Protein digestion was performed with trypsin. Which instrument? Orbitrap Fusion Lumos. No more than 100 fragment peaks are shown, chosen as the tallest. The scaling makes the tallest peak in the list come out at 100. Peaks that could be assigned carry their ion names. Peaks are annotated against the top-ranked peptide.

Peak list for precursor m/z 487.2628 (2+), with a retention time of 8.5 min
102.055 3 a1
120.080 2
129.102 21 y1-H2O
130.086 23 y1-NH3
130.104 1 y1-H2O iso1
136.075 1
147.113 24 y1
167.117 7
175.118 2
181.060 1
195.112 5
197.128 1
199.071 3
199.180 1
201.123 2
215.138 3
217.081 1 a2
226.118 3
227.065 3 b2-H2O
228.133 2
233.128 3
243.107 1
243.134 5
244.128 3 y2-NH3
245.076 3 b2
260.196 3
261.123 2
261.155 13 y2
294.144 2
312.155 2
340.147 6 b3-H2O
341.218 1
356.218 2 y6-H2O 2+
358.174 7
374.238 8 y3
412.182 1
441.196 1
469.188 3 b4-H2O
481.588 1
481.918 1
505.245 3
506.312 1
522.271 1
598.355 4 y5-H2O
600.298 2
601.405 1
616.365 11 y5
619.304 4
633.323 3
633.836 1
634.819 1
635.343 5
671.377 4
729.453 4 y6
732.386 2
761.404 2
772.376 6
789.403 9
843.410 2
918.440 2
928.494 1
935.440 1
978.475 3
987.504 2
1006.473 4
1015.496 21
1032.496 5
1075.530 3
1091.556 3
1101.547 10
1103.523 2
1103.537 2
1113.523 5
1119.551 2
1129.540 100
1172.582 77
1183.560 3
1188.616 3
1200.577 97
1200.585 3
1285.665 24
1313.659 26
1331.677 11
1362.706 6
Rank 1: EDLELINK
Confidence: 98%
PTMs: none
Observed mass: 972.511 Da
Residues whose order the peaks leave open: E1-D2, E4-L5